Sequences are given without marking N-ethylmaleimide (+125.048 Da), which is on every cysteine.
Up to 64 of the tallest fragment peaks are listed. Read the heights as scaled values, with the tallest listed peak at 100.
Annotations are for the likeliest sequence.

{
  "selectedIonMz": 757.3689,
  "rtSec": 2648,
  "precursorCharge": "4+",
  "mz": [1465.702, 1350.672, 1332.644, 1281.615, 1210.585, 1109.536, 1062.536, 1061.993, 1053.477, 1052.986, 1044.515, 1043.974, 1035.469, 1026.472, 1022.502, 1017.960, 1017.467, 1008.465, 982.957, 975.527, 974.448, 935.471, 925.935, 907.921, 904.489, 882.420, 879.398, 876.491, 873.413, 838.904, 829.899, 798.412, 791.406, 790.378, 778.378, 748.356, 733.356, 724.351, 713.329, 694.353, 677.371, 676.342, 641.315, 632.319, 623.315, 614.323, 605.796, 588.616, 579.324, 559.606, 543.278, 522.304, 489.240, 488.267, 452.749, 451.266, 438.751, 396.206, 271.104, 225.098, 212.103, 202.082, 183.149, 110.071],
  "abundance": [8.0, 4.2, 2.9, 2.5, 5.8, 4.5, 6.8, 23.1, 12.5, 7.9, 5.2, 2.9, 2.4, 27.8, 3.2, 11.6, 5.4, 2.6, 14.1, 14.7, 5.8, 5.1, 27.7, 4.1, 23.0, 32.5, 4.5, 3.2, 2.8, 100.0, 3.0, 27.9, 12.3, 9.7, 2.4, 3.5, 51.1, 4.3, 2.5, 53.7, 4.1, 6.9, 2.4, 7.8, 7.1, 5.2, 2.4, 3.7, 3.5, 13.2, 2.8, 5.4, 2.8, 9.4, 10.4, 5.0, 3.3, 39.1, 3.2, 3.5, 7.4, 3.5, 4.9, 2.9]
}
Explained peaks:
614.32 → y6
798.41 → y8 +PS
935.47 → y9 +H
1022.50 → y10 +S
1109.54 → y11 +S
1210.59 → y12 +T
605.80 → y12++
1281.62 → y13 +A
641.32 → y13++
1465.70 → y15 +PS
733.36 → y15++
489.24 → y15+++
790.38 → y16++ +N
838.90 → y17++ +P
559.61 → y17+++
882.42 → y18++ +S
588.62 → y18+++
925.94 → y19++ +S
982.96 → y20++ +N
1026.47 → y21++ +S
1061.99 → y22++ +A
778.38 → y24+++ +PI
225.10 → b2 +HS
451.27 → b4 +LL
522.30 → b5 +A
579.32 → b6 +G
694.35 → b7 +D
791.41 → b8 +P
396.21 → b8++
904.49 → b9 +I
452.75 → b9++
975.53 → b10 +A
488.27 → b10++
632.32 → b13++ +SNS
1350.67 → b14 +S
974.45 → y20-NH3++
1017.47 → y21-H2O++
1017.96 → y21-NH3++
1052.99 → y22-H2O++
1053.48 → y22-NH3++
676.34 → b7-H2O
623.32 → b13-H2O++
1332.64 → b14-H2O
876.49 → a9
202.08 → internal SN
212.10 → internal PN
110.07 → H immonium
Best hit: HSLLAGDPIASNSSPNPSATSSHPSPSASPR [99%]
Share of listed intensity explained: 91%; Bond coverage: 21 of 30; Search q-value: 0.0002; Residues the ladder does not order: H1-S2, P17-S18, P24-S25, P26-R31

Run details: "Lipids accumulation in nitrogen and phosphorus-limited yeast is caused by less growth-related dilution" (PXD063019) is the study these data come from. The study's record names Yarrowia lipolytica and Rhodotorula toruloides. For digestion, trypsin was used. The fragments were produced by HCD.